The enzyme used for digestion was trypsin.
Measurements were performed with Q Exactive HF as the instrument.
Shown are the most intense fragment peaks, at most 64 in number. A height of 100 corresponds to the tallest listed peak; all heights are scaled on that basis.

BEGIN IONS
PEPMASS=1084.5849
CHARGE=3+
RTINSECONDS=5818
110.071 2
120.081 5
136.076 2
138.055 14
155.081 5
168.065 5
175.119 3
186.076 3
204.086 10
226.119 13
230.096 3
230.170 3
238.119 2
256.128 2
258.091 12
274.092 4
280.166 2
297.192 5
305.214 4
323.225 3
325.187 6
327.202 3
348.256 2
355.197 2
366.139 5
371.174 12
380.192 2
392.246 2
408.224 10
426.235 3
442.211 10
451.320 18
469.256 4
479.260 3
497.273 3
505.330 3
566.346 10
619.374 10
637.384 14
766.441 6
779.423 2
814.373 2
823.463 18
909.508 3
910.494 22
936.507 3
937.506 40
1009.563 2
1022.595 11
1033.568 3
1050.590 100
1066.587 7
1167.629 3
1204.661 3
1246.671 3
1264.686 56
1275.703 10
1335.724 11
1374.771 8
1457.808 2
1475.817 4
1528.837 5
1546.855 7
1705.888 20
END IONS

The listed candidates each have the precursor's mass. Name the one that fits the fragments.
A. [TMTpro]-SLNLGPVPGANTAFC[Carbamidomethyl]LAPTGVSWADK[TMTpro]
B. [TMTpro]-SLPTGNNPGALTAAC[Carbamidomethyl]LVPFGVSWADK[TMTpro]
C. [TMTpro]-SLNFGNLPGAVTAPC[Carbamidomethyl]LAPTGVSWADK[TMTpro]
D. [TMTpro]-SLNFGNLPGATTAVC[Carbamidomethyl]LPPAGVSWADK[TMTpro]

C, that is, [TMTpro]-SLNFGNLPGAVTAPC[Carbamidomethyl]LAPTGVSWADK[TMTpro]. b and y ions matched in the spectrum: 13 for A, 10 for B, 22 for C and 15 for D.

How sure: near certain
Matched peaks: 120.081 = F immonium; 155.081 = int. PG; 226.119 = int. PGA; 230.096 = int. PC[Carbamidomethyl]-CO; 238.119 = int. PTG-H2O; 256.128 = int. PTG; 258.091 = int. PC[Carbamidomethyl]; 305.214 = tag ion; 325.187 = int. NLP; 355.197 = int. PTGV; 371.174 = int. PC[Carbamidomethyl]L; 392.246 = b1; 426.235 = int. PGAVT; 442.211 = int. APC[Carbamidomethyl]L; 451.320 = y1; 497.273 = int. PGAVTA; 505.330 = b2; 566.346 = y2; 619.374 = b3; 637.384 = y3; 766.441 = b4; 823.463 = b5; 909.508 = a6; 910.494 = y5; 937.506 = b6; 1009.563 = y6; 1022.595 = a7; 1033.568 = b7-NH3; 1050.590 = b7; 1066.587 = y7; 1167.629 = y8; 1204.661 = b9; 1246.671 = y9-H2O; 1264.686 = y9; 1275.703 = b10; 1335.724 = y10; 1374.771 = b11; 1457.808 = b12-H2O; 1475.817 = b12; 1528.837 = b13-H2O; 1546.855 = b13; 1705.888 = y13